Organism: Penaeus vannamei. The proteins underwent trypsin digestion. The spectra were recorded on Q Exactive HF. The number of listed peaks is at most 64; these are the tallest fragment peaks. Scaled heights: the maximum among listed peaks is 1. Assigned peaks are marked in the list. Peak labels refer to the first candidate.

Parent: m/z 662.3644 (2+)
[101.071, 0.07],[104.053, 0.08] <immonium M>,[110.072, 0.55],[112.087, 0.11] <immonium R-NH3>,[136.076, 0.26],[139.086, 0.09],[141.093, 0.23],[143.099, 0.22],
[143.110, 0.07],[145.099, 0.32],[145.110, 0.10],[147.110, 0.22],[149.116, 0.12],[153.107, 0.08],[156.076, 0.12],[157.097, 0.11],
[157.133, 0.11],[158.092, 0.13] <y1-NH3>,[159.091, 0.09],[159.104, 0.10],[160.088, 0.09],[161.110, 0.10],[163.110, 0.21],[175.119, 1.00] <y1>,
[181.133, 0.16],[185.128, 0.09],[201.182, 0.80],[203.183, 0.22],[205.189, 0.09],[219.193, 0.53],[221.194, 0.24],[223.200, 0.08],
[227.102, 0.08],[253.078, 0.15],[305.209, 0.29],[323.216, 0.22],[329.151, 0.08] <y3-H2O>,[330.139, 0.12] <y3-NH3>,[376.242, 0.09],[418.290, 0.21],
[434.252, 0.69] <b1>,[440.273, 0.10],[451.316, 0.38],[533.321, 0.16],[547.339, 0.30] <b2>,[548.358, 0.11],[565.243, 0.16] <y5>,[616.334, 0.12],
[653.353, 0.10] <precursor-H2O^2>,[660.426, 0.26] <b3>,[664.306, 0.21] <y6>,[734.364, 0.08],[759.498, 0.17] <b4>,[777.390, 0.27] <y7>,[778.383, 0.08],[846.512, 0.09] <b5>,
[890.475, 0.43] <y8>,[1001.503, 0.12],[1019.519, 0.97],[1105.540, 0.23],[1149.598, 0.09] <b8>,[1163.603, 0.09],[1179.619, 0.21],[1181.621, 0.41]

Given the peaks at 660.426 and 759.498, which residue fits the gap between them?
The gap amounts to 99.072; the matching residue is valine (V) at residue mass 99.068.

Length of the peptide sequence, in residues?
9 residues.

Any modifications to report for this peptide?
Yes, an iTRAQ 8-plex tag on the N-terminus.

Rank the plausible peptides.
[+304.2054]-ELLVSMGDR, 0.99